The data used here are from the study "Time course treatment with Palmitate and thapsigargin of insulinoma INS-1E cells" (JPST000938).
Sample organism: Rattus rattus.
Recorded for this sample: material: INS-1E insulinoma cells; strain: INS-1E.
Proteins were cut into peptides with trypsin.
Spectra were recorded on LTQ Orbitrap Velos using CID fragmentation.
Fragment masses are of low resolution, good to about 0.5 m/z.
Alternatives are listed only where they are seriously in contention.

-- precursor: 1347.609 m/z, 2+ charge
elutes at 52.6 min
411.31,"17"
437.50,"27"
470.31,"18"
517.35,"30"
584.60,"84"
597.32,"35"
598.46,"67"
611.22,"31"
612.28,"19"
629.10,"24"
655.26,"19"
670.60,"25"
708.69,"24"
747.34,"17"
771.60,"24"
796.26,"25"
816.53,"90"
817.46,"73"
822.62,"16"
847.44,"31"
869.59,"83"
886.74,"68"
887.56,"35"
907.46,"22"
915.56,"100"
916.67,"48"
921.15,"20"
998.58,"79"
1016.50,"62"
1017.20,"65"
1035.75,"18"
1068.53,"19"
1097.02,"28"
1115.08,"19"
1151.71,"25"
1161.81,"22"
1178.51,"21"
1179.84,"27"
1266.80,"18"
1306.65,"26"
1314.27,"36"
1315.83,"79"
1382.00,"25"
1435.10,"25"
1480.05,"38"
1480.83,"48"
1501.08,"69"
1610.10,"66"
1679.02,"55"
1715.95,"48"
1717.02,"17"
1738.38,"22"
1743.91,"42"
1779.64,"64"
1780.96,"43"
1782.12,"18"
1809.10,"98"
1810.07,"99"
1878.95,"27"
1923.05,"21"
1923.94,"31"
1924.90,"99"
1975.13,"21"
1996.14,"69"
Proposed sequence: [iTRAQ8plex]-C[Carbamidomethyl]FGFVTYSNVEEADAAM[Oxidation]AASPH (prob. 80%); [iTRAQ8plex]-C[Carbamidomethyl]FGFVTYSNVEEADAAMAASP[Oxidation]H (prob. 10%); [iTRAQ8plex]-C[Carbamidomethyl]FGFVTYSNVEEADAAMAASPH[Oxidation] (prob. 5%)
Protein match: Heterogeneous nuclear ribonucleoprotein A0 (Hnrnpa0, A0ABK0LU98)
Labelled peaks (first sequence):
- 411.31: y4
- 437.50: a1
- 584.60: a2
- 771.60: y8
- 816.53: b4
- 886.74: y9
- 887.56: y9 isotope
- 915.56: b5
- 916.67: b5 isotope
- 998.58: b6-H2O
- 1016.50: b6
- 1068.53: y11-H2O
- 1151.71: a7
- 1161.81: b7-H2O
- 1179.84: b7
- 1266.80: b8
- 1480.05: b10
- 1679.02: y16
- 1779.64: y17
- 1809.10: b13
- 1810.07: b13 isotope
- 1878.95: y18
- 1923.94: b14